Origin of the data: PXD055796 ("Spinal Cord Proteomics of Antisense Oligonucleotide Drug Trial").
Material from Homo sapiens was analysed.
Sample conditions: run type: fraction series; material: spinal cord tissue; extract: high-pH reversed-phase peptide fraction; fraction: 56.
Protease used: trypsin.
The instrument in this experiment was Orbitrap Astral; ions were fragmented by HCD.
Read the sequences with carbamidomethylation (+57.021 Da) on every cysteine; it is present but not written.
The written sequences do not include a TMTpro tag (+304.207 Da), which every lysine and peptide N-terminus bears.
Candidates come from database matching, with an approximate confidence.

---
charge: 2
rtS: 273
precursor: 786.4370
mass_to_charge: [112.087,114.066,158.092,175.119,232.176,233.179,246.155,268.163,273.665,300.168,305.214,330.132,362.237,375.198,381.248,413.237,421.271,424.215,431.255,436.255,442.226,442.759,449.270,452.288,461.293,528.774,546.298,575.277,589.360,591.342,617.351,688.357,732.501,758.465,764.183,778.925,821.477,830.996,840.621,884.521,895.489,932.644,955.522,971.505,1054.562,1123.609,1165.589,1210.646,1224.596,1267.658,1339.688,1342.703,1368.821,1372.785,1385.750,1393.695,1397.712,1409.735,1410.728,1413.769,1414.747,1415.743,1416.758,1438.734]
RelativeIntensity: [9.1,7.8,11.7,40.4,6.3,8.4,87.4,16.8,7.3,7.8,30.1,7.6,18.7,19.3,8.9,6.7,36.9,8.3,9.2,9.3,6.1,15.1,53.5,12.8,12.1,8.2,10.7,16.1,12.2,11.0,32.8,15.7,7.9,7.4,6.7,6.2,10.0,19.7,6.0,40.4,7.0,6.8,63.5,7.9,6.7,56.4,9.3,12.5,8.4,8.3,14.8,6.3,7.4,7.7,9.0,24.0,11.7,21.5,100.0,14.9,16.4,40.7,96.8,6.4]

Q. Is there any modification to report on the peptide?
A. None to report.

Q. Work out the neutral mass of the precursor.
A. Subtract 1.00728 from the m/z and multiply the result by 2: 1570.859 Da.

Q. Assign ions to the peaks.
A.
112.09  imm(R-NH3)
158.09  y1-NH3
175.12  y1
246.16  y2
268.16  PAV internal
305.21  intact tag
362.24  b1
375.20  y3
381.25  PAVL internal
413.24  VLAE internal
421.27  a2
431.26  b2-H2O
436.26  PAPAV internal
449.27  b2
452.29  PAVLA internal
575.28  y5
589.36  a4
617.35  b4
688.36  y6
884.52  b7
955.52  y9
1123.61  y11
1210.65  y12

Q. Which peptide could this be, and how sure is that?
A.
1. GSPAPAVLAEEAR, probability 99%

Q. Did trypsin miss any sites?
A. Zero missed sites.

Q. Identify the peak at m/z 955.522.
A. The peak at m/z 955.522 is the ion y9, which here means the last 9 residues (PAVLAEEAR), charge 1+.

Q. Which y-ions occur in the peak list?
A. y1, y2, y3, y5, y6, y9, y11 and y12.

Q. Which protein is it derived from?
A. Isoform 2 of NADH dehydrogenase [ubiquinone] flavoprotein 3, mitochondrial (NDUFV3, P56181-2), residues 305 to 317.